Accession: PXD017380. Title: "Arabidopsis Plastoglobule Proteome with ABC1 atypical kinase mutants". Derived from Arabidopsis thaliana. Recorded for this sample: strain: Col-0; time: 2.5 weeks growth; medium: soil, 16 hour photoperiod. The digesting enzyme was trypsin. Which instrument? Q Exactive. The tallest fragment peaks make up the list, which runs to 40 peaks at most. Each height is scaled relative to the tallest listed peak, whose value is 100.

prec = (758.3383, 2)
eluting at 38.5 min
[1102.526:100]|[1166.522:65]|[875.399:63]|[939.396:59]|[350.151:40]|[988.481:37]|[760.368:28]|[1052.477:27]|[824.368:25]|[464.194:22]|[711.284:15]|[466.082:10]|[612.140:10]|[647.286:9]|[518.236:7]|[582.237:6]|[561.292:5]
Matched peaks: 1102.526 [y9-CH4SO], 1166.522 [y9], 875.399 [y7-CH4SO], 939.396 [y7], 350.151 [b2], 988.481 [y8-CH4SO], 760.368 [y6-CH4SO], 1052.477 [y8], 824.368 [y6], 464.194 [b3], 711.284 [y5], 647.286 [y5-CH4SO], 582.237 [y4]
Candidate: YWNIDLEEM(+15.99)MR [low, 50%] / YWNIDLEEMM(+15.99)R [low, 45%]
Protein match: Small ribosomal subunit protein uS2c (rps2, P56797)
Taxon: Arabidopsis thaliana